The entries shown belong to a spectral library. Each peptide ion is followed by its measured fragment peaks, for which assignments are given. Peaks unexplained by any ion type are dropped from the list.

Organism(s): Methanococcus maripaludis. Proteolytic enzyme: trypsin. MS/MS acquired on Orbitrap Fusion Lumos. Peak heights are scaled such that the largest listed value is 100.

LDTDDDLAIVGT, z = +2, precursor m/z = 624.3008
120.065	22	y1
129.102	22	int. VG-CO
157.097	9	int. VG
157.133	7	int. LA-CO
159.076	100	y2-H2O
177.086	32	y2
185.127	8	int. LA
185.164	11	int. IV-CO
201.123	25	a2
213.159	8	int. IV
217.081	10	int. DT
229.117	33	b2
258.144	66	y3-H2O
276.155	16	y3
300.155	11	int. DLA
344.145	8	int. DDL
346.088	7	int. DDD
413.238	8	int. DLAI
415.181	13	int. DDLA
459.169	7	int. DDDL
542.209	8	b5-H2O
560.215	11	b5
657.234	15	b6-H2O
675.245	18	b6
770.317	7	b7-H2O
788.321	8	b7
841.351	25	b8-H2O
859.363	50	b8
954.431	12	b9-H2O
972.445	18	b9
Confidence: 99%

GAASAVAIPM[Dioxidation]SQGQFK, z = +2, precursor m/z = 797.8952
159.075	2	int. AS
171.111	2	int. AV
200.101	4	b3
242.147	3	int. AVA
258.142	3	int. SAV
261.088	4	int. PM[Dioxidation]
269.122	10	b4-H2O
287.133	4	b4
294.180	3	y2
329.180	4	int. ASAV
330.175	3	a5
340.159	11	b5-H2O
348.120	2	int. PM[Dioxidation]S
358.169	8	b5
439.228	9	b6-H2O
457.238	8	b6
476.177	4	int. PM[Dioxidation]SQ
477.719	2	y8^2
479.259	8	y4
500.279	3	a7
510.264	5	b7-H2O
528.274	9	b7
533.200	2	int. PM[Dioxidation]SQG
623.347	4	b8-H2O
641.356	4	b8
661.259	6	int. PM[Dioxidation]SQGQ
694.348	8	y6
857.377	4	y7
936.417	3	y8-H2O
937.405	5	y8-NH3
954.431	100	y8
1067.513	21	y9
1138.551	30	y10
1237.622	10	y11
1308.652	4	y12
Confidence: 90%